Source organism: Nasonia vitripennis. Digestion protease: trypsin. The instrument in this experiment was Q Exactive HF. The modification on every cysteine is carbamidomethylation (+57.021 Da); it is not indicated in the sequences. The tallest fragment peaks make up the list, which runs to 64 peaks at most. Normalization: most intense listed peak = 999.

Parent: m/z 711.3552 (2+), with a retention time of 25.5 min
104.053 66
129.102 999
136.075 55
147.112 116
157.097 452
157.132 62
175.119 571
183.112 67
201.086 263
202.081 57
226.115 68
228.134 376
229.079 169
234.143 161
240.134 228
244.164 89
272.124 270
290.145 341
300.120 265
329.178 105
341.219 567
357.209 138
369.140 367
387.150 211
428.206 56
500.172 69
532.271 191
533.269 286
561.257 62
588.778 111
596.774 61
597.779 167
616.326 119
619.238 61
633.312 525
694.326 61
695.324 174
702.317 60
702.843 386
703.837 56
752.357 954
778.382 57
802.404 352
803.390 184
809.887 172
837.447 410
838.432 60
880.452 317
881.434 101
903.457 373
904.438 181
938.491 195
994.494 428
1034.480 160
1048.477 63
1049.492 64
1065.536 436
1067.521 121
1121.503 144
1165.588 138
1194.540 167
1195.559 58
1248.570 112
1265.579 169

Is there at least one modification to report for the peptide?
None.

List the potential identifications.
1) GVAEANKGYLEDR - 99%

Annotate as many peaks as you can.
mz,ion
129.10,a2
752.36,y6
175.12,y1
633.31,y11 2+
157.10,b2
1065.54,y9
994.49,y8
702.84,precursor-NH3 2+
228.13,b3
290.15,y2
880.45,y7
533.27,y9 2+
272.12,AEA internal
201.09,AE internal
532.27,y4
1248.57,y11-NH3
588.78,y10-H2O 2+
136.08,imm Y

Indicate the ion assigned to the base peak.
m/z 129.102 is labelled a2, which refers to the first 2 residues (GV), charge 1+, minus CO.

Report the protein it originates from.
Glutamine synthetase (A0A7M7T9S9), residues 372 to 384.

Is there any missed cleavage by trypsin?
1 (after K7).

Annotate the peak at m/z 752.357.
You are looking at y6 at m/z 752.357, which corresponds to the last 6 residues (GYLEDR), charge 1+.